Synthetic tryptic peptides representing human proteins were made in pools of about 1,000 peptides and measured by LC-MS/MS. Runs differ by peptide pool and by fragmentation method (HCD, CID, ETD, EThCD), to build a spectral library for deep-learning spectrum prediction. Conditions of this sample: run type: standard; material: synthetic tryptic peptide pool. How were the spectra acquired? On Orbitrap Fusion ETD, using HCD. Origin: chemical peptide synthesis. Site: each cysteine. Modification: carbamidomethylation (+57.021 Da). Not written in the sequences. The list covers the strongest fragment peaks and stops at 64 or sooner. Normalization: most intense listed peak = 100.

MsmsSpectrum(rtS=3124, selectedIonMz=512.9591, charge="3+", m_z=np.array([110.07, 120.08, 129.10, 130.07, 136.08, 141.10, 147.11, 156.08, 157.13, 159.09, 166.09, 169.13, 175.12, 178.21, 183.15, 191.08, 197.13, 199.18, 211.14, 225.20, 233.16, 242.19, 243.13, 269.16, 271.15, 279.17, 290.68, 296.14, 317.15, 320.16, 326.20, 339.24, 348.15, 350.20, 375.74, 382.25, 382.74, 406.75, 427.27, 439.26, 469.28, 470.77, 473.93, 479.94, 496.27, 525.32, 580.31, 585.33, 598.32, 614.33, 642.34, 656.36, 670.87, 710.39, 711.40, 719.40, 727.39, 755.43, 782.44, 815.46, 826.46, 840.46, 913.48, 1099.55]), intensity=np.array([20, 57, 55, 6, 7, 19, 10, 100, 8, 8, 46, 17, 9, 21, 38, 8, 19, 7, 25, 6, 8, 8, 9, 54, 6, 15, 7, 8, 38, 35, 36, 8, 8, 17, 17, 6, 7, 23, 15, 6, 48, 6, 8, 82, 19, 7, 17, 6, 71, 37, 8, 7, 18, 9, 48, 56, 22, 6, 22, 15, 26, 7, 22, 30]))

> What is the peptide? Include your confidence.
VPIKWMALESILH
P(correct): 0.99

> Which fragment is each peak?
y1 at 156.08; y12+++ at 479.94; y5 at 598.32; y12++ at 719.40; y2 at 269.16; y4 at 469.28; y6 at 711.40; y10++ at 614.33; y9 at 1099.55; b7 at 826.46; b4-NH3++ at 211.14; internal PIKWMA at 727.39; y8 at 913.48; y7 at 782.44; imm(H) at 110.07; b2 at 197.13; y11++ at 670.87; a2 at 169.13; y5-H2O at 580.31; internal LE at 243.13; y12-H2O++ at 710.39; internal PIK at 339.24; imm(W) at 159.09; internal IK at 242.19; internal PIKW at 525.32; internal PIKWM at 656.36; y3 at 382.25; b6 at 755.43